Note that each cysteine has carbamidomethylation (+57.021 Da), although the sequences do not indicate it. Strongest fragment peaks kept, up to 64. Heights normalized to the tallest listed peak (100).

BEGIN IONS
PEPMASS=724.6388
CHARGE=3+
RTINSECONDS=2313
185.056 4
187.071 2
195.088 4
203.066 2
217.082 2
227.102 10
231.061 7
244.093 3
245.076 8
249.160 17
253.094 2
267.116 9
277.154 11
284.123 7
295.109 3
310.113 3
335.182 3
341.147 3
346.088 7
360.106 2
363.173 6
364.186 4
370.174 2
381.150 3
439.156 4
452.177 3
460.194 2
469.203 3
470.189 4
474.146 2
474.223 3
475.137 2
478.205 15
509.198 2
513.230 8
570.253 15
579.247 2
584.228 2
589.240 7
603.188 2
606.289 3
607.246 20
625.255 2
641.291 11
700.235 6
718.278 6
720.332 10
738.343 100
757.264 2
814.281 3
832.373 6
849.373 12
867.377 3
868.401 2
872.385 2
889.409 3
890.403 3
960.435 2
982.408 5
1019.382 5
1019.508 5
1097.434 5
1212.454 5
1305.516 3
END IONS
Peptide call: LYSQGGPEGADDDEPAGHDEL
Confidence: 99%
Mods: none
Elemental formula: C90H130N24O39
Calculated monoisotopic mass: 2170.8927 Da
Intensity explained: 80%
Protein: Endoplasmic reticulum chaperone BiP (SMACR_06157, A0A8S8ZYZ2)
Position in protein: 645-665
Species: Sordaria macrospora
Neutral mass: 2170.895 Da
Residues the ladder does not order: L1-Y2, Q4-G6, P7-E8, H18-L21
Assignments:
187.071,int. EG
195.088,int. GH
203.066,int. DD-CO
217.082,int. DE-CO
227.102,int. PE
231.061,int. DD
244.093,int. GAD
245.076,int. DE
249.160,a2
253.094,int. HD
277.154,b2
284.123,int. GPE
310.113,int. GHD
341.147,int. GGPE
346.088,int. DDD
363.173,int. PAGH
364.186,b3
381.150,int. AGHD
439.156,int. GHDE
470.189,int. PEGAD
478.205,int. PAGHD
513.230,y4
570.253,y5
606.289,b6
607.246,int. PAGHDE
641.291,y6
720.332,y7-H2O
738.343,y7
832.373,b8
849.373,y8-H2O
867.377,y8
872.385,b9-NH3
889.409,b9
960.435,b10
982.408,y9
1097.434,y10
1212.454,y11
1305.516,b13

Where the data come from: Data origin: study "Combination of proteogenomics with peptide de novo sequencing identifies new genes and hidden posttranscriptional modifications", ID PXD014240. Organism of origin: Sordaria macrospora. Recorded for this sample: strain: R19027 (wild type); genotype: wild type; genome: PRJNA391581; material: mycelium; time: 7 days; medium: BMM liquid medium; method: trypsin digestion, pH 8. Proteolysis was carried out with trypsin.